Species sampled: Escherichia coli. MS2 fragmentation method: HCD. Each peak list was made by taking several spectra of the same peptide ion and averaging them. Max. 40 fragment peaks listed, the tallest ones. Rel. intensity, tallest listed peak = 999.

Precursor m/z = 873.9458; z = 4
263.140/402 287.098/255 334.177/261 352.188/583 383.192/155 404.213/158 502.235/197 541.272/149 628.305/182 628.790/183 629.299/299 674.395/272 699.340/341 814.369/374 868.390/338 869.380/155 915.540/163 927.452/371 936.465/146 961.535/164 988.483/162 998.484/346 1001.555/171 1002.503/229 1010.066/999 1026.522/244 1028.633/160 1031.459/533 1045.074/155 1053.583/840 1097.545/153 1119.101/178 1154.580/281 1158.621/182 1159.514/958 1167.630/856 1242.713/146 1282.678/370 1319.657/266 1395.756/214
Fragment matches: 404.21 [y4], 541.27 [y5], 628.31 [y6], 699.34 [y7], 814.37 [y8], 927.45 [y9], 1026.52 [y10], 1154.58 [y11], 1282.68 [y12], 1395.76 [y13], 961.54 [y18++], 1010.07 [y19++], 1053.58 [y20++], 1119.10 [y21++], 1167.63 [y22++], 287.10 [b3], 868.39 [b8], 1031.46 [b9], 1159.51 [b10], 628.79 [b11++], 1001.56 [y19-NH3++], 1045.07 [y20-NH3++], 1158.62 [y22-H2O++], 1097.55 [b20-NH3++], 869.38 [b8 iso1]
Suggested sequence: GNDMISHLYQPMSPSVLNLIKQVIDASHAEGK
Conf.: 0.99
Runners-up: nothing close
Mods: none
Chemical formula: C152H246N42O48S2
Theoretical neutral mass: 3491.7541 Da
Explained intensity: 70%
Bond coverage: 18 of 31
Order not shown by the fragments: G1-D3, M4-L8, S15-L19, A29-K32